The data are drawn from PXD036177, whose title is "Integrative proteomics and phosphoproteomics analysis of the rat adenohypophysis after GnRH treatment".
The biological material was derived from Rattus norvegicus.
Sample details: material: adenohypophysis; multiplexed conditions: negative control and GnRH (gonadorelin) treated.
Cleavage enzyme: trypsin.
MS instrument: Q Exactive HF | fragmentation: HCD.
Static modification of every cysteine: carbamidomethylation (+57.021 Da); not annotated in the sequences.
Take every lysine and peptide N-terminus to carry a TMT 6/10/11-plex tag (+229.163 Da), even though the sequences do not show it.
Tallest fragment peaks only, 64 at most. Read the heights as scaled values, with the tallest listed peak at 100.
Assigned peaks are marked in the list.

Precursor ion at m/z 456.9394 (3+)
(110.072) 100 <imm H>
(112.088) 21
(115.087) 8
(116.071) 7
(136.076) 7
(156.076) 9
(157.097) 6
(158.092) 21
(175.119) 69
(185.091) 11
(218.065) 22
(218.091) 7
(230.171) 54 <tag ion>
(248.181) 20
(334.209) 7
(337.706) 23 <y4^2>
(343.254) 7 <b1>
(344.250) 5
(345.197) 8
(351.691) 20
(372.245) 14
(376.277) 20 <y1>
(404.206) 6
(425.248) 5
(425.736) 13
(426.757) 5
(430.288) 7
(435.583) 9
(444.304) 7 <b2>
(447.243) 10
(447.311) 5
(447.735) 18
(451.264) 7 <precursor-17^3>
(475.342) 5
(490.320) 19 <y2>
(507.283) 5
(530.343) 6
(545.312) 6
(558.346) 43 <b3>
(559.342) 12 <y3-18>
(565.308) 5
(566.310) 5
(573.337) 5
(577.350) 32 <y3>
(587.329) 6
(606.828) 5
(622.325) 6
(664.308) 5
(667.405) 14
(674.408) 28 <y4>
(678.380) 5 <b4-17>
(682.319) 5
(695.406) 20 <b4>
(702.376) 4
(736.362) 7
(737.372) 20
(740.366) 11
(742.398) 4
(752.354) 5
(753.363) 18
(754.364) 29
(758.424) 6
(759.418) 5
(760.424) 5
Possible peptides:
  ITNHPSNK [99%]
Mods: only the fixed ones | Molecular formula: C54[13C]8H103N15[15N]2O17 | Explained intensity: 41% | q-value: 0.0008 | Observed mass: 1367.796 Da | Order not fixed by the main ion series: none